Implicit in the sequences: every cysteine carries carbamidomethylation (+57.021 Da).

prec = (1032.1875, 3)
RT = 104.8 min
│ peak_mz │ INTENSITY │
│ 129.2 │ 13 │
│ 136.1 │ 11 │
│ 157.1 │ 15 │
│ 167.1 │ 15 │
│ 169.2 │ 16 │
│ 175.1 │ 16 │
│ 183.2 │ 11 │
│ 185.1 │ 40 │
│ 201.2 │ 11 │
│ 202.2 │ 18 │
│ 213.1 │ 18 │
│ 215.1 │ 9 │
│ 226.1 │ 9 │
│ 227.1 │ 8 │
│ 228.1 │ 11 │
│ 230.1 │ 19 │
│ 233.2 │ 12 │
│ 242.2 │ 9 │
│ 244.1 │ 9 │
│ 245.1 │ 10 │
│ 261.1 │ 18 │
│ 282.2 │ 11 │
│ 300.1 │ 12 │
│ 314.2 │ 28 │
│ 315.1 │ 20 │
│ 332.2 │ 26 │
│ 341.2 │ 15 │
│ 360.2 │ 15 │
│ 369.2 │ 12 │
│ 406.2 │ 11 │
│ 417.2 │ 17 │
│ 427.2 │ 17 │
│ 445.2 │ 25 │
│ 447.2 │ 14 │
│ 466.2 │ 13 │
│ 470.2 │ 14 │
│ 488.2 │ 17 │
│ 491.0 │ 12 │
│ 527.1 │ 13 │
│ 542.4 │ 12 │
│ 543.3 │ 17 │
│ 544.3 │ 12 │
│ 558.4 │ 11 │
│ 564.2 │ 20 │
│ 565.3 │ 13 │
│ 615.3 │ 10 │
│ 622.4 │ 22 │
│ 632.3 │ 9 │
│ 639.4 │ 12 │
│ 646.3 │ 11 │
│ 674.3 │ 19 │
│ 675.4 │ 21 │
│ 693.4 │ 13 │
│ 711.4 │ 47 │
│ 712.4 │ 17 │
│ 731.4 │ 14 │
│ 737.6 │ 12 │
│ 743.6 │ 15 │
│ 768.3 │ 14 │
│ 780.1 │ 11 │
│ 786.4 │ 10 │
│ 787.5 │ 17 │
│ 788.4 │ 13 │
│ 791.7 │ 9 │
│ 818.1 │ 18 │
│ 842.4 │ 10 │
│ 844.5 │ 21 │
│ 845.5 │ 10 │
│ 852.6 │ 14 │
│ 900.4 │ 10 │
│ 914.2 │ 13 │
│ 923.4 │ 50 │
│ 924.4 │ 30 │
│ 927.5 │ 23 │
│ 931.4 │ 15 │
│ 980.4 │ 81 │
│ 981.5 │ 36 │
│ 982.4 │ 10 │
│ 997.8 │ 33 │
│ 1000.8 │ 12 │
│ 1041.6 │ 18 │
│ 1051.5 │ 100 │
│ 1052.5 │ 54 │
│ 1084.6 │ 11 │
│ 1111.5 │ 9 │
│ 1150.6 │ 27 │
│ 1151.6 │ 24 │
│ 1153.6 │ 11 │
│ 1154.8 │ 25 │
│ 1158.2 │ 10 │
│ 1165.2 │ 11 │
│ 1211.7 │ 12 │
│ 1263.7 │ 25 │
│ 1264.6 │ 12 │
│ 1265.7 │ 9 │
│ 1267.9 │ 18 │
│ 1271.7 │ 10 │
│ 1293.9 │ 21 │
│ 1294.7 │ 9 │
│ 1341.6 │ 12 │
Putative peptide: NDPSFILNLSPFDKGSVLVAGPDFGTGSSR, 0.99
Modifications: none | Calculated monoisotopic mass: 3093.5407 Da | Bonds covered: 15 of 29 | Protein match: 3-isopropylmalate dehydratase small subunit (leuD, A0QUZ0) | Protein positions: 48-77 | Taxon: Mycolicibacterium smegmatis | Order not fixed by the main ion series: N1-D2, P3-F5, N8-S10, P11-D13, K14-V17, P22-D23, G25-T26, G27-S29
Annotation:
157.1  y1-H2O
175.1  y1
213.1  b2-NH3
230.1  b2
244.1  y2-H2O
245.1  y2-NH3
332.2  y3-NH3
406.2  y4
543.3  b5-H2O
564.2  y6
674.3  b6
711.4  y7
712.4  y7 iso1
818.1  y17^2+
923.4  y9
924.4  y9 iso1
980.4  y10
981.5  y10 iso1
997.8  y20^2+
1051.5  y11
1052.5  y11 iso1
1084.6  b10-NH3
1150.6  y12
1151.6  y12 iso1
1154.8  y23^2+
1263.7  y13
1264.6  y13 iso1
1267.9  y25^2+

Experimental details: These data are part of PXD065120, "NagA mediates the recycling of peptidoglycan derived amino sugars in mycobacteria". Sample source (organism): Mycolicibacterium smegmatis. Sample details: material: whole cells; medium: Middlebrook 7H9; time: mid-exponential phase (OD600 0.8); genotype: nagA deletion mutant. The sample was digested using trypsin. Instrument | Orbitrap Fusion. The fragment scans are low resolution (about ±0.5 m/z).